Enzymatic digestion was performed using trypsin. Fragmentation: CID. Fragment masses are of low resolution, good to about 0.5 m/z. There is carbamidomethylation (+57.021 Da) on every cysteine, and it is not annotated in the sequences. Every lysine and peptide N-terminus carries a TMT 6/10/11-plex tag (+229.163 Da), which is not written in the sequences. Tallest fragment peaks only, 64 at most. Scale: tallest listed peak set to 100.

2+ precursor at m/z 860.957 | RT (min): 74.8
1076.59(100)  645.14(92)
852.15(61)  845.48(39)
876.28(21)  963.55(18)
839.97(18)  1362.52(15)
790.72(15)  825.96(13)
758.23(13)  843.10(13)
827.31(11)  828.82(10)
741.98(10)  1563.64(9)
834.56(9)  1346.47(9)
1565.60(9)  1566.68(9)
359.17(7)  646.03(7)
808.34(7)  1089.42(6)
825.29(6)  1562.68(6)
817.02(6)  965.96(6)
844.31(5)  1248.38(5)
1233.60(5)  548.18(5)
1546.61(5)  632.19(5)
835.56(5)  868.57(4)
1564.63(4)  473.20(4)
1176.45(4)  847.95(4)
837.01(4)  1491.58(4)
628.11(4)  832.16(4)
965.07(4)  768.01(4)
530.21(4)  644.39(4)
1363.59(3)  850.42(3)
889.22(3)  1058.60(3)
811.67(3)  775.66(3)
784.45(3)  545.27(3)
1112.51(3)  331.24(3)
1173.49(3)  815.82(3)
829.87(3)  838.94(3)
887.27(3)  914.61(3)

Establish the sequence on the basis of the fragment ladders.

Charge 2+ and m/z 860.957 put the neutral mass of the precursor at 1719.899 Da.

Beginning at water plus a proton (19.018), read the y ions from the C-terminus:
y ion 545.27: +526.25 = an unassigned stretch
y ion 632.19: +86.92 = S
y ion 876.28: +244.09 = maybe D + E, or F + P, or L/I + M, or M(+15.99) + P; order not shown
y ion 963.55: +87.27 = S
y ion 1076.59: +113.04 = L/I
y ion 1248.38: +171.79 = maybe A + T, or D + G; order not shown
y ion 1362.52: +114.14 = N
How far from the last y ion to MH+? 358.39 = E with the terminal +229.16

b fragments, read from the N-terminus, starting with one proton (1.007):
b1 359.17: +358.16 = E with the terminal +229.16
b2 473.20: +114.03 = N
b3 530.21: +57.01 = G
b4 645.14: +114.93 = D
b5 758.23: +113.09 = L/I
b6 845.48: +87.25 = S
b8 1089.42: +243.94 = maybe D + E, or F + P, or L/I + M, or M(+15.99) + P; order not shown
b9 1176.45: +87.03 = S
b10 1233.60: +57.15 = G
b11 1346.47: +112.87 = L/I
b13 1546.61: +200.14 = maybe A + E, or L/I + S, or T + V; order not shown
MH+ minus water minus the last b ion: 156.29 = R

Reading, N- to C-terminus: ENGDLS[243.94]SGL[200.14]R (unresolved stretches are given as masses). L = Leu or Ile.

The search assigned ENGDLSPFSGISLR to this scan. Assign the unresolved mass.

The gap of 243.94 is PF, calculated 244.121.
The gap of 200.14 is SL, calculated 200.116.
Its calculated mass is 1719.899 Da, and the precursor gives 1719.899.

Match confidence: confident
Identified fragments:
331.24,a(1)
359.17,b(1)
473.20,b(2)
530.21,b(3)
545.27,y(5)
628.11,b(4)-NH3
632.19,y(6)
645.14,b(4)
646.03,b(4)+i
758.23,b(5)
827.31,b(6)-H2O
845.48,b(6)
852.15,p-H2O²⁺
876.28,y(8)
963.55,y(9)
1058.60,y(10)-H2O
1076.59,y(10)
1089.42,b(8)
1173.49,y(11)-H2O
1176.45,b(9)
1233.60,b(10)
1248.38,y(12)
1346.47,b(11)
1362.52,y(13)
1363.59,y(13)+i
1546.61,b(13)